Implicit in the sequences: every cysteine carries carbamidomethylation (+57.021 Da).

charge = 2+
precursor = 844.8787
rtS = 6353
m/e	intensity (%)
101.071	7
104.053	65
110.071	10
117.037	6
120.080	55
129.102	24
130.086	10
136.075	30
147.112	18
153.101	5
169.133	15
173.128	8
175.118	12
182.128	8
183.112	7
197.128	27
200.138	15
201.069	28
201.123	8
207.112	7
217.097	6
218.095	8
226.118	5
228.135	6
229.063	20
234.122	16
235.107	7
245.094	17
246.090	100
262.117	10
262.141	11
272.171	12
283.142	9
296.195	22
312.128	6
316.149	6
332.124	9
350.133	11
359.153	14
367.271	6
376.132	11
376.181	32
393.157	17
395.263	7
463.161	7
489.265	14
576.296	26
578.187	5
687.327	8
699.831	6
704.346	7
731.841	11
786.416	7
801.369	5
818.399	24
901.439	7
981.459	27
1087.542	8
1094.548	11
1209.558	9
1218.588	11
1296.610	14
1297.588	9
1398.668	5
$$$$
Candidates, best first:
#1 MNFSDLYNQSINDK - 99%
Theoretical neutral mass: 1687.7512 Da
Precursor mass error: -4.9 ppm
Matched intensity: 71%
Bonds covered: 10 of 13
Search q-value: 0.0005
Neutral mass: 1687.743 Da
Residues the ladder does not order: M1-N2, S4-D5, N8-Q9
Peak labels:
y1 147.112
y2 262.141
y3 376.181
y4 489.265
y5 576.296
y7 818.399
y8 981.459
y9 1094.548
y11 1296.610
b2 246.090
b3 393.157
y1-H2O 129.102
y1-NH3 130.086
y3-NH3 359.153
y6-NH3 687.327
y7-NH3 801.369
b2-NH3 229.063
b3-NH3 376.132
b4-NH3 463.161
b5-NH3 578.187
a2 218.095
internal-SI-CO 173.128
internal-SI-H2O 183.112
internal-IN-CO 200.138
internal-SI 201.123
internal-FS-CO 207.112
internal-FS-H2O 217.097
internal-IN 228.135
internal-NF-CO 234.122
internal-FS 235.107
internal-NF 262.117
internal-SDL 316.149
internal-FSD-H2O 332.124
internal-FSD 350.133
imm Q 101.071
imm M 104.053
imm F 120.080
imm Y 136.075

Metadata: Proteins were cut into peptides with trypsin. How were the spectra acquired? On Q Exactive, using HCD.